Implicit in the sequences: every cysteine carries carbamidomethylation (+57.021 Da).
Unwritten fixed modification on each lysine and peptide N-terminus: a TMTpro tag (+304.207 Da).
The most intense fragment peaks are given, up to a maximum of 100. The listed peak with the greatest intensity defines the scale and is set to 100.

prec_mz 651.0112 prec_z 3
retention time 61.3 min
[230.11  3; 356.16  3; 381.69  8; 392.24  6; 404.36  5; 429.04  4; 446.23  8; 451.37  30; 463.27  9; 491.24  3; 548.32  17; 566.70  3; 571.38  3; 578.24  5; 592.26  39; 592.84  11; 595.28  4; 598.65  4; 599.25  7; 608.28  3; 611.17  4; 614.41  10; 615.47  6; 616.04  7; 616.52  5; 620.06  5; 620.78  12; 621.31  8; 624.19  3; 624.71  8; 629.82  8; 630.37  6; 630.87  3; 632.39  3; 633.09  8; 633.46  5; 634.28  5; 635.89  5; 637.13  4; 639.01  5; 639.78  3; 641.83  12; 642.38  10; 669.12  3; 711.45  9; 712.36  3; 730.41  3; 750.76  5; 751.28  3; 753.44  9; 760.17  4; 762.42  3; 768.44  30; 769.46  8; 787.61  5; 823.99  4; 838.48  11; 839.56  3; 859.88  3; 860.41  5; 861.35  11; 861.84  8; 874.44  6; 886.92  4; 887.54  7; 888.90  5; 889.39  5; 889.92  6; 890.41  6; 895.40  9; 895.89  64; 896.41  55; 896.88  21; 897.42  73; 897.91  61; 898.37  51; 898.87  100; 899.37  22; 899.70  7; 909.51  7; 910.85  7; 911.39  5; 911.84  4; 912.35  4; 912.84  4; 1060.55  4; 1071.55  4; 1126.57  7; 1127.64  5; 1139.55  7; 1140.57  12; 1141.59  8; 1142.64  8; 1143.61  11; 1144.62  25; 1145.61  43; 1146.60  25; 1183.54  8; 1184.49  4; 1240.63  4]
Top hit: WRDEYEGPYK (almost certain)
Modifications: only the fixed ones
Elemental formula: C78[13C]14H133N17[15N]4O25
Theoretical neutral mass: 1950.0133 Da
Precursor error: -0.8 ppm
Matched intensity: 24%
Bond coverage: 8 of 9
Protein: ABC transport protein BldKB (KY5_5222c, A0A291QEL2)
Ions assigned:
| m/z | ion |
|---|---|
| 381.69 | b3++ |
| 451.37 | y1+ |
| 463.27 | a1+ |
| 491.24 | b1+ |
| 592.26 | b6++ |
| 595.28 | y7++ |
| 614.41 | y2+ |
| 620.78 | b7++ |
| 630.37 | b2-NH3+ |
| 711.45 | y3+ |
| 712.36 | y3+ M+1 |
| 762.42 | b3+ |
| 768.44 | y4+ |
| 769.46 | y4+ M+1 |
| 874.44 | b4-NH3+ |
| 897.42 | y5+ |
| 1060.55 | y6+ |
| 1183.54 | b6+ |
| 1184.49 | b6+ M+1 |
| 1240.63 | b7+ |

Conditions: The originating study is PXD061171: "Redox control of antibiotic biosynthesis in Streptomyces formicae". The biological source of the sample is Streptomyces formicae. Recorded for this sample: material: whole-cell biomass; medium: SFM agar; time: 5 days growth. The enzyme used for digestion was trypsin. Spectra were acquired by CID fragmentation; the instrument was Orbitrap Eclipse. Expect fragment mass errors of up to 0.5 m/z.